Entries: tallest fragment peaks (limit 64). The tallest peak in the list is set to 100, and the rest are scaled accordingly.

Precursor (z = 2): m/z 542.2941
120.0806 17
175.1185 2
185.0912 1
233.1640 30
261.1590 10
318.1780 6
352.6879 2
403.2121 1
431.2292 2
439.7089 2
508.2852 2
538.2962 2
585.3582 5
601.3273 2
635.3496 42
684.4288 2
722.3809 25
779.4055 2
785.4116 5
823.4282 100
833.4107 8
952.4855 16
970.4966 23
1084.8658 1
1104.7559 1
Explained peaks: y1 = 175.1185 | y4 = 538.2962 | y5 = 635.3496 | y5^2 = 318.1780 | y6 = 722.3809 | y7 = 823.4282 | y8 = 970.4966 | b2 = 261.1590 | y6-H2O^2 = 352.6879 | y7-H2O^2 = 403.2121 | y8-H2O = 952.4855 | b4-H2O = 431.2292 | a2 = 233.1640 | internal SP = 185.0912 | immonium F = 120.0806
Sequence: IFTSPSYLR
How sure: near certain, 99%
PTMs: none | Molecular formula: C51H78N12O14 | Cleavages seen: 6 of 8 | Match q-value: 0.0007 | Precursor neutral mass: 1082.574 Da | Residues the ladder does not order: S6-L8

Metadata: Source species: Arabidopsis thaliana. Co-immunoprecipitation with anti-YFP beads coupled to shotgun proteomics was used to identify proteins bound to the plastid protein MKIP1 in Arabidopsis lines expressing MKIP1-YFP, with untransformed wild-type (Col-0) plants as controls. Three independent experiments with multiple replicate plants were analysed separately. Soluble leaf proteins immunoprecipitated with anti-YFP µMACS beads; TCA precipitation, microwave trypsin digestion, optional Phoenix cleanup; nanoAcquity C18 90-min gradient, Q Exactive DDA top12 HCD; MaxQuant. Recorded for this sample: strain: Col-0; extract: anti-YFP co-immunoprecipitate. Digestion enzyme: trypsin. Acquired on Q Exactive. Charge deconvolution was applied to those fragments whose charge was readable.